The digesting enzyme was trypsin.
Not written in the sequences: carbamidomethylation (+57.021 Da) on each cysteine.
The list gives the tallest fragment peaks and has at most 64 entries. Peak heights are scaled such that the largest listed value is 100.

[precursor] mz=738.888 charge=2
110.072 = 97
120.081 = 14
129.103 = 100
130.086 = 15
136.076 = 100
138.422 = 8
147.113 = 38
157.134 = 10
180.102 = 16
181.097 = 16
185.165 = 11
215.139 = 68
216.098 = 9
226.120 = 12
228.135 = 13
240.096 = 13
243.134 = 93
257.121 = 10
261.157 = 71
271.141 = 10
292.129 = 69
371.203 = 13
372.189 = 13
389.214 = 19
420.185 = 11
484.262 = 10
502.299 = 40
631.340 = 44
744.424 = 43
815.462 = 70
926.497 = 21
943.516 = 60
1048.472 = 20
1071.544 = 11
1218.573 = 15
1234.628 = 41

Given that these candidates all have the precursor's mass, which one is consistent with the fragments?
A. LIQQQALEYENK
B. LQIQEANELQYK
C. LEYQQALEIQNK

Select C (LEYQQALEIQNK). b and y ions matched: 2 for A, 1 for B and 10 for C.

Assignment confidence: 99%
Matched peaks: 129.103: y1-H2O, 136.076: imm. Y, 243.134: b2, 261.157: y2, 815.462: y7, 292.129: int. YQ, 215.139: a2, 943.516: y8, 631.340: y5, 744.424: y6, 1234.628: y10, 502.299: y4, 147.113: y1, 926.497: y8-NH3, 389.214: y3, 130.086: y1-NH3, 371.203: y3-H2O, 372.189: y3-NH3, 1071.544: b9-NH3, 420.185: int. YQQ